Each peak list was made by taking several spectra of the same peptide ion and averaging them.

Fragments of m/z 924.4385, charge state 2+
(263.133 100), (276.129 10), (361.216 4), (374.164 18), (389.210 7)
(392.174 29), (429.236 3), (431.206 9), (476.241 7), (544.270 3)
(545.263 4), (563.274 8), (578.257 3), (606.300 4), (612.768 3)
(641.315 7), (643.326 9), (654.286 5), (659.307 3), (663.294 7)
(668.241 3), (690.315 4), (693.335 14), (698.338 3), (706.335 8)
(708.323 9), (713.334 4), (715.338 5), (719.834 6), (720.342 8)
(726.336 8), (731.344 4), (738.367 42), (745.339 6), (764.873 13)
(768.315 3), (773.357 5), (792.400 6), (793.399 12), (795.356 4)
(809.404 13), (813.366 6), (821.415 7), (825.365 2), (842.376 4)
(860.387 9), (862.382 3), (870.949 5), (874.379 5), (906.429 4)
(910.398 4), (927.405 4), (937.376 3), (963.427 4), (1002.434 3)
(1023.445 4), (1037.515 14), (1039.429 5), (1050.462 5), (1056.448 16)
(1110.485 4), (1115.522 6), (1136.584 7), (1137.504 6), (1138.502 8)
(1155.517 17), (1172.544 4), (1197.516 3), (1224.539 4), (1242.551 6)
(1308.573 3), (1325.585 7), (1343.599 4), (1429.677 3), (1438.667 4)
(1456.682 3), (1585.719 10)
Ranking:
#1 GFALSSYSNEVSTIEPF: 0.99
PTMs: none | Molecular formula: C84H122N18O29 | Intensity explained: 55% | Bond coverage: 13 of 16
Fragment ions: y2 at 263.133, b3 at 276.129, a4 at 361.216, y3-H2O at 374.164, b4 at 389.210, y3 at 392.174, internal STIE at 431.206, b5 at 476.241, b6-H2O at 545.263, b6 at 563.274, y5 at 606.300, y6 at 693.335, a7 at 698.338, b7-H2O at 708.323, b7 at 726.336, y7 at 792.400, b8-H2O at 795.356, b8 at 813.366, b9-NH3 at 910.398, b9 at 927.405, b10-NH3 at 1039.429, b10 at 1056.448, b11-H2O at 1137.504, b11-NH3 at 1138.502, b11 at 1155.517, b12-H2O at 1224.539, b12 at 1242.551, b13-H2O at 1325.585, b13 at 1343.599, b14-H2O at 1438.667, b14 at 1456.682, b15 at 1585.719

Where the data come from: The sample analysed here came from Zea mays. Fragmentation: CID.